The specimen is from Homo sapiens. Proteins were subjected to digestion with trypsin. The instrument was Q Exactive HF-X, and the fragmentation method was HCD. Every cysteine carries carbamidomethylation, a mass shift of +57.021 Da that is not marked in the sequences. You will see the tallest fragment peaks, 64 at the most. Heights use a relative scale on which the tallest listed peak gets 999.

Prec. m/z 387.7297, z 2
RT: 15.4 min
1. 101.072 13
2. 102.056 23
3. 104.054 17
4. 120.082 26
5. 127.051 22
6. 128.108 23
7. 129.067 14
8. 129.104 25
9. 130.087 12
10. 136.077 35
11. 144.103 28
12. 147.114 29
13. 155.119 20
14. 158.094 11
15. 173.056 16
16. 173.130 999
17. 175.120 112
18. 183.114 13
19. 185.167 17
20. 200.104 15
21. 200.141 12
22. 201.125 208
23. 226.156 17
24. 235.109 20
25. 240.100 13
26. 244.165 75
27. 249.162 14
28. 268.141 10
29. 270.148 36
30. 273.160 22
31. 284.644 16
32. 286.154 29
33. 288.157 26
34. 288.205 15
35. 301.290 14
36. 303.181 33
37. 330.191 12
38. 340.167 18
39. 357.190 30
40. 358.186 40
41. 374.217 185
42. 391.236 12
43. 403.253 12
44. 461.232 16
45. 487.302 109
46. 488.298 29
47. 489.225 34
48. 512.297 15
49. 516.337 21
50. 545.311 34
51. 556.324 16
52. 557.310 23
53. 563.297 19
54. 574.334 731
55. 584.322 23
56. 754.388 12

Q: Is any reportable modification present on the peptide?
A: No, there is none to report.

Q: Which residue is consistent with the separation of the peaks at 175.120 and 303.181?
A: Here the gap is 128.061, a match for glutamine (Q) with its residue mass of 128.059.

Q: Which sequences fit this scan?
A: SLSLAQR (very strong)

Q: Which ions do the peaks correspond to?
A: {"y(1)": 175.12, "y(2)": 303.18, "y(3)": 374.22, "y(4)": 487.30, "y(5)": 574.33, "b(2)": 201.13, "b(3)": 288.16, "y(1)-17": 158.09, "y(2)-17": 286.15, "y(3)-17": 357.19, "y(5)-18": 556.32, "y(5)-17": 557.31, "b(2)-18": 183.11, "b(3)-18": 270.15, "a(2)": 173.13, "int AQ": 200.10, "Q immonium": 101.07}

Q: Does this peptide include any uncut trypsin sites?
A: No site was missed.

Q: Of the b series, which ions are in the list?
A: b2 and b3.